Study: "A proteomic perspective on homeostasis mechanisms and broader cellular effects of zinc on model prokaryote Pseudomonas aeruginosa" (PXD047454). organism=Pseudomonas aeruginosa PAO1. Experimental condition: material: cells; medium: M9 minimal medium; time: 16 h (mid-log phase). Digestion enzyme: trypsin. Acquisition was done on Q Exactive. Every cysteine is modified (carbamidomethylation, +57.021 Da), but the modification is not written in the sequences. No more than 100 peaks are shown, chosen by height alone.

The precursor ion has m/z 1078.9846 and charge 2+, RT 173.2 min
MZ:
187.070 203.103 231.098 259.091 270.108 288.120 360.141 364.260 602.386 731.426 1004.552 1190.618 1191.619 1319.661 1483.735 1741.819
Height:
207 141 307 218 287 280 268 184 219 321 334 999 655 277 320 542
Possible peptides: {"GETEEEYEWCIEQTILK": 0.90}
Modified residues: only the fixed ones | Monoisotopic mass: 2155.9620 Da | Protein: Adenosylhomocysteinase (ahcY, Q9I685) | Position in protein: 110-126 | Taxon: Pseudomonas aeruginosa
Peak assignments: 602.386 = y5; 731.426 = y6; 1190.618 = y9; 1319.661 = y10; 187.070 = b2; 288.120 = b3; 270.108 = b3-H2O; 203.103 = int(ET-CO); 231.098 = int(ET); 259.091 = int(EE); 360.141 = int(ETE); 1191.619 = y9 iso1